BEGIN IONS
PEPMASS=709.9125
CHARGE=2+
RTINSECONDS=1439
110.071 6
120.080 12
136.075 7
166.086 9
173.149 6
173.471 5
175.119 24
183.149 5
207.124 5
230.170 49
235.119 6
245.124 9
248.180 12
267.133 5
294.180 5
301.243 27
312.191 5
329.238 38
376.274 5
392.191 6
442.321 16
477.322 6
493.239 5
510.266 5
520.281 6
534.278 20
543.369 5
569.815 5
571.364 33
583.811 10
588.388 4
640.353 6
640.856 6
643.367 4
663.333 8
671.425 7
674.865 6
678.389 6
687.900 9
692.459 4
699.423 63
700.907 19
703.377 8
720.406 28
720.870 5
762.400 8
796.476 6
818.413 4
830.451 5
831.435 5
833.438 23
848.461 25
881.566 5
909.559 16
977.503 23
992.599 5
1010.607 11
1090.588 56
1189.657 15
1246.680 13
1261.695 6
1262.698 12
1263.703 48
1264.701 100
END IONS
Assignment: [TMT6plex]-VLEQPITFSR 99%
Modified residues: a TMT 6/10/11-plex tag on the N-terminus | Chemical formula: C62[13C]4H108N15[15N]O18 | Calculated monoisotopic mass: 1417.8132 Da | Error: -1.9 ppm | Share of listed intensity explained: 56% | Bonds covered: 8 of 9 | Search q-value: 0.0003 | Protein: alpha-glucosidase (CTHT_0031850, G0S4V9) | Position in protein: 374-383 | Protein's organism: Chaetomium thermophilum | Observed mass: 1417.810 Da
Annotated peaks: 120.080 immonium F, 175.119 y1, 230.170 intact tag, 245.124 y2-NH3, 294.180 int. PIT-H2O, 301.243 a1, 312.191 int. PIT, 329.238 b1, 392.191 y3-NH3, 442.321 b2, 493.239 y4-NH3, 510.266 y4, 543.369 a3, 571.364 b3, 671.425 a4, 699.423 b4, 700.907 prec-H2O 2+, 703.377 y6-NH3, 720.406 y6, 796.476 b5, 830.451 y7-H2O, 831.435 y7-NH3, 848.461 y7, 881.566 a6, 909.559 b6, 977.503 y8, 992.599 b7-H2O, 1010.607 b7, 1090.588 y9

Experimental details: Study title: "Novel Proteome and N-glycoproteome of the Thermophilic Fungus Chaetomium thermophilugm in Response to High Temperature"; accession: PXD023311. The specimen is from Thermochaetoides thermophila. Conditions of this sample: strain: CGMCC 3.17990; material: mycelium; medium: CCM medium; time: 3 days growth; temperature: 30, 50 and 55 °C mixed in one TMT set; fraction: 13. The protease here was trypsin. Instrument and fragmentation method: Q Exactive Plus, HCD.